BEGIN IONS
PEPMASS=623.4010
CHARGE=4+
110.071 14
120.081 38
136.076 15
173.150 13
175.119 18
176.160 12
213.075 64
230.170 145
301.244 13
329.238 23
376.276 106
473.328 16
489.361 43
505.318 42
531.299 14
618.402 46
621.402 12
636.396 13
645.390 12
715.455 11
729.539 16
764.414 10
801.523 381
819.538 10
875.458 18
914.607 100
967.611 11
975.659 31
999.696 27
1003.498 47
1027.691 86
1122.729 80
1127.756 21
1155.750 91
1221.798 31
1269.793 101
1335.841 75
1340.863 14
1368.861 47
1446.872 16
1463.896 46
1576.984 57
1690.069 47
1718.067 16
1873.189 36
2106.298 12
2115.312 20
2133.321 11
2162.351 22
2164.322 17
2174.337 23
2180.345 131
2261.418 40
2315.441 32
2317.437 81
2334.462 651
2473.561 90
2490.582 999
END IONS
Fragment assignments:
376.276	y1
505.318	y2
618.402	y3
975.659	y4
1122.729	y5
1221.798	y6
1335.841	y7
1463.896	y8
1576.984	y9
1690.069	y10
2162.351	y12
329.238	b1
801.523	b3
914.607	b4
1027.691	b5
1155.750	b6
1269.793	b7
1368.861	b8
1873.189	b10
2115.312	b12
1446.872	y8-NH3
301.244	a1
999.696	a5
1127.756	a6
1340.863	a8
2490.582	p
120.081	Imm-F
230.170	tag ion
What it could be: {"(tmt)-VK(tmt)DILQNVFK(tmt)LEK(tmt)": "high"}
Calculated mass: 2489.5757 Da
Explained intensity: 65%
Cleavages seen: 11 of 12
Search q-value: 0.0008
Source protein: ATP-dependent DNA helicase Q1 (RECQL, P46063)
Location: 79-91
Organism: Homo sapiens
Observed mass: 2489.575 Da
Order taken from the database: K2-D3

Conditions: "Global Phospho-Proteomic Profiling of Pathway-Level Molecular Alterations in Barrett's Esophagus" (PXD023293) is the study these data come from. The sample analysed here came from Homo sapiens. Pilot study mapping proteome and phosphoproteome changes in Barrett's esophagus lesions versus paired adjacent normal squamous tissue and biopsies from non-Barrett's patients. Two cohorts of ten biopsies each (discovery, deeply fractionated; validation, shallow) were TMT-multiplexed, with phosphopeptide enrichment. Sample conditions: material: esophageal biopsy; multiplexed: Barrett's esophagus, paired adjacent normal and non-Barrett's control biopsies. The proteins had been digested by trypsin. The mass spectrometer was Q Exactive HF-X. The peak lists were processed by MaxQuant, which moves fragments of known charge to their 1+ m/z.